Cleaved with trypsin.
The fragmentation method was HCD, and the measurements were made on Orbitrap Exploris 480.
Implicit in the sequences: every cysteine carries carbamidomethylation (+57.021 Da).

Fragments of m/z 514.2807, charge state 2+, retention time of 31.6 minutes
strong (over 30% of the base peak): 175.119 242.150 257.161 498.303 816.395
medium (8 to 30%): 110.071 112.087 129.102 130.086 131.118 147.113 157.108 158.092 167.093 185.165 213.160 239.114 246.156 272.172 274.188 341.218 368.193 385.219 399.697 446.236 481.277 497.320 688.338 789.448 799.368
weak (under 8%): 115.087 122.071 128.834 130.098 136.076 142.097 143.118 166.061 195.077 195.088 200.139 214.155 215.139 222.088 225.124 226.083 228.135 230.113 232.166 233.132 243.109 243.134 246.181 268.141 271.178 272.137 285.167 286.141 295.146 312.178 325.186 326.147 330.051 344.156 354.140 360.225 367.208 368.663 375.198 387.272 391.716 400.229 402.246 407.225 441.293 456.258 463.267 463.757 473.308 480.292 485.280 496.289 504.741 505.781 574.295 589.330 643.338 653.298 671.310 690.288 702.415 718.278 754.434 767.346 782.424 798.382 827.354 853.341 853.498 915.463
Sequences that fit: {"THSLTQNVK": "90%"}
Elemental formula: C43H74N14O15; Monoisotopic mass: 1026.5458 Da; Share of listed intensity explained: 13%; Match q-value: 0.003; Peptide ends: one end was not made by the enzyme; Residues whose order the peaks leave open: T5-Q6
Annotation:
ion	m/z
immonium H	110.071
y1-H2O	129.102
y1-NH3	130.086
y1	147.113
b2	239.114
y2	246.181
b3	326.147
y3	360.225
y8^2	463.757
y5	589.330
y6	702.415
y7	789.448